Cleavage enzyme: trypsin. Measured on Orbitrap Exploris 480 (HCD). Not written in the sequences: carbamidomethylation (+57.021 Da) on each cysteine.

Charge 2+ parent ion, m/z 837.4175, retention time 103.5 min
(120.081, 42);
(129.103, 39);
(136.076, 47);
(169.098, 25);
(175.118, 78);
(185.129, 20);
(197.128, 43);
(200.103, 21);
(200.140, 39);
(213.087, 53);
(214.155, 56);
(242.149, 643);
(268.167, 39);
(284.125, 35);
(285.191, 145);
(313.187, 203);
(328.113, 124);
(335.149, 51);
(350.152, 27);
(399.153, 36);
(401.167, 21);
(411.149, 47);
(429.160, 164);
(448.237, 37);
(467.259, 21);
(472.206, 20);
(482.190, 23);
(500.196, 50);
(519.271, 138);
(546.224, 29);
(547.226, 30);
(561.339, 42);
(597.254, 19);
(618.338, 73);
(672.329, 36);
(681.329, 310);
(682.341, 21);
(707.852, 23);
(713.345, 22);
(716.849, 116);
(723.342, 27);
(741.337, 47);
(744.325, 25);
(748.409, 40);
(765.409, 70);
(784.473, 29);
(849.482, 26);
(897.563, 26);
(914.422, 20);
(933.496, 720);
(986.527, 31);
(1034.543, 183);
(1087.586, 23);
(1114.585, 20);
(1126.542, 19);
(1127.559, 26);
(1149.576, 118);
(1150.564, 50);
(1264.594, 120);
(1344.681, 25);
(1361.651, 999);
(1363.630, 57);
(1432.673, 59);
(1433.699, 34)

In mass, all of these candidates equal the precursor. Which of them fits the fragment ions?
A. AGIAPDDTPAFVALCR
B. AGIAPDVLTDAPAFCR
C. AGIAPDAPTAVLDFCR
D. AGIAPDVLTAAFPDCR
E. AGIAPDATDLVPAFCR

A, peptide AGIAPDDTPAFVALCR. Counting the matched b and y ions gives 17 for A, 10 for B, 11 for C, 11 for D and 10 for E.

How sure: very strong
Ions assigned: y12 (1361.65), y8 (933.50), b3 (242.15), y12++ (681.33), b4 (313.19), y9 (1034.54), internal PDDT (429.16), a4 (285.19), y4 (519.27), internal PDD (328.11), y11 (1264.59), y10 (1149.58), y13++ (716.85), y1 (175.12), y5 (618.34), y6 (765.41), y13 (1432.67), a3 (214.16), internal PD (213.09), y2 (335.15), b8 (741.34), imm(F) (120.08), y3 (448.24), internal APDD (399.15), y12-H2O++ (672.33), internal APD (284.13), internal AP (169.10), a8 (713.35), internal IA (185.13), internal PDDTPA (597.25)